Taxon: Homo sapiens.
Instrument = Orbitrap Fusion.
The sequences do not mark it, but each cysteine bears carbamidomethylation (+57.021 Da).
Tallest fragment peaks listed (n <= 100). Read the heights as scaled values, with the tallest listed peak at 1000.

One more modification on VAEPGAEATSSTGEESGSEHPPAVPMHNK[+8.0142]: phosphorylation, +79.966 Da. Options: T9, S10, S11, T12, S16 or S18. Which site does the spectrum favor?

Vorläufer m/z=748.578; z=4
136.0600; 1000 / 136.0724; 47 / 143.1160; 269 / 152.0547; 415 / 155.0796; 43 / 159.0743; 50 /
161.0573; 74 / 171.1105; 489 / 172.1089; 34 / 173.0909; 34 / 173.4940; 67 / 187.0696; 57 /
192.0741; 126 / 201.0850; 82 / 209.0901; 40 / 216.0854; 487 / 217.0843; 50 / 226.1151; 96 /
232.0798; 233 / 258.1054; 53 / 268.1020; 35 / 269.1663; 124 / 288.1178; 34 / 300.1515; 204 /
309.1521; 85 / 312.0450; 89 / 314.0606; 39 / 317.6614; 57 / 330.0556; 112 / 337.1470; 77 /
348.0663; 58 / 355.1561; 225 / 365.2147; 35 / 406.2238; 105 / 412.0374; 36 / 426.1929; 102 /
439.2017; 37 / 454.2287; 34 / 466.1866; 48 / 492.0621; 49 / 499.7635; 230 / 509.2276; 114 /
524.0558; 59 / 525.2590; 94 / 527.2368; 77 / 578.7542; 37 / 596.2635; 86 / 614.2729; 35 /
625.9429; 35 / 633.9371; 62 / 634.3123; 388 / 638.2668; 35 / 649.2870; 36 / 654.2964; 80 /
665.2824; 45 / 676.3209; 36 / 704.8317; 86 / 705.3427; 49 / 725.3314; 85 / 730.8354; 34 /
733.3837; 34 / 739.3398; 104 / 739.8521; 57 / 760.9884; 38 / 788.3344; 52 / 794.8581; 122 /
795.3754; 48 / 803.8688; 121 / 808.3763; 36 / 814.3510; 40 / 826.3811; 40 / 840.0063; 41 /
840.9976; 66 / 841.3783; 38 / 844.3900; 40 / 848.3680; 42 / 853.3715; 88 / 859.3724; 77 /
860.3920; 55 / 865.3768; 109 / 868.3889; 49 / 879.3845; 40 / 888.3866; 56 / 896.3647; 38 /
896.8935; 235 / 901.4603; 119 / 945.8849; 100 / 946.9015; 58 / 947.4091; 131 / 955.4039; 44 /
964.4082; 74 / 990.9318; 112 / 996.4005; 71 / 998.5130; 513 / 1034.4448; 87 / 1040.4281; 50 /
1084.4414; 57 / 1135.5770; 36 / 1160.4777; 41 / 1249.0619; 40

Ion(s) y12++ at 676.3209 and y13++ at 704.8317: match for S16, no match for S18. With the modification on S16 there is a fit to y14++ at 788.3344 and y17++ at 945.8849; with it on T12 there is not. Putting the modification on S16 matches y14++ at 788.3344, y17++ at 945.8849 and y18++ at 996.4005; putting it on S11 does not. Answer: S16 (VAEPGAEATSSTGEES[+79.9663]GSEHPPAVPMHNK[+8.0142]).

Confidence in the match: good
Fragment annotation: a2+ 143.1160; PG internal 155.0796; TG internal 159.0743; b2+ 171.1105; AT internal 173.0909; GE internal 187.0696; AE internal 201.0850; PGA internal 226.1151; GAE internal 258.1054; y2+ 269.1663; TGE internal 288.1178; b3+ 300.1515; y5-NH3++ 309.1521; y5++ 317.6614; AEPG internal 355.1561; PPAV internal 365.2147; y3+ 406.2238; PGAEA internal 426.1929; b5+ 454.2287; y9++ 499.7635; b6+ 525.2590; PGAEAT internal 527.2368; y5+ 634.3123; b7+ 654.2964; y12++ 676.3209; y13++ 704.8317; y13++ iso1 705.3427; b8+ 725.3314; y6+ 733.3837; y14-H3PO4++ 739.3398; y14-H3PO4++ iso1 739.8521; y14++ 788.3344; y15-H3PO4++ 803.8688; b9-H2O+ 808.3763; b9+ 826.3811; y16-H3PO4++ 868.3889; y17-H3PO4++ 896.8935; y8+ 901.4603; y17++ 945.8849; y18-H3PO4++ 947.4091; y19-H3PO4++ 990.9318; y18++ 996.4005; y9+ 998.5130; y20-H3PO4++ 1034.4448; y10+ 1135.5770; y22-H2O++ 1160.4777; y25-H3PO4++ 1249.0619